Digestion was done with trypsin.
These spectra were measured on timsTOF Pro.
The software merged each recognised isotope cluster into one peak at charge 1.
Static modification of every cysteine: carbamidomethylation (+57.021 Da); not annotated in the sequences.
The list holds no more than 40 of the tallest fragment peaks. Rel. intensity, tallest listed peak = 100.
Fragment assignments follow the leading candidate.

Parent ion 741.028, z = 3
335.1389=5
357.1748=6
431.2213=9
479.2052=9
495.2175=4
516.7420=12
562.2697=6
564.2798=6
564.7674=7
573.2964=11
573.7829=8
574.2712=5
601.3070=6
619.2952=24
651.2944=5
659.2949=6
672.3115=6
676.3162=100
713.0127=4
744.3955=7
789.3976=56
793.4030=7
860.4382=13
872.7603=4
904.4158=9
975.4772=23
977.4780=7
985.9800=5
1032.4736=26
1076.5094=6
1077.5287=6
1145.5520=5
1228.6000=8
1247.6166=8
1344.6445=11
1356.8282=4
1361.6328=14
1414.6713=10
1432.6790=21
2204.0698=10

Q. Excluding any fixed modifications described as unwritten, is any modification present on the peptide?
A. None.

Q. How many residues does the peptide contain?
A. Length: 20 residues.

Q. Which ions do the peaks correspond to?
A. 562.2697 (y4) | 619.2952 (y5 +G) | 860.4382 (y8 +ALG) | 975.4772 (y9 +D) | 1076.5094 (y10 +T) | 676.3162 (b6) | 789.3976 (b7 +L) | 904.4158 (b8 +D) | 1032.4736 (b9 +Q) | 516.7420 (b9++) | 1145.5520 (b10 +L) | 1361.6328 (b12 +TD) | 1432.6790 (b13 +A) | 659.2949 (y6-NH3) | 564.2798 (b10-H2O++) | 564.7674 (b10-NH3++) | 1228.6000 (b11-H2O) | 672.3115 (b12-H2O++) | 1414.6713 (b13-H2O) | 357.1748 (int LDQ)

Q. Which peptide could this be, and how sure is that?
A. NHPEPTLDQLTDALGGNLCR, confident, 99%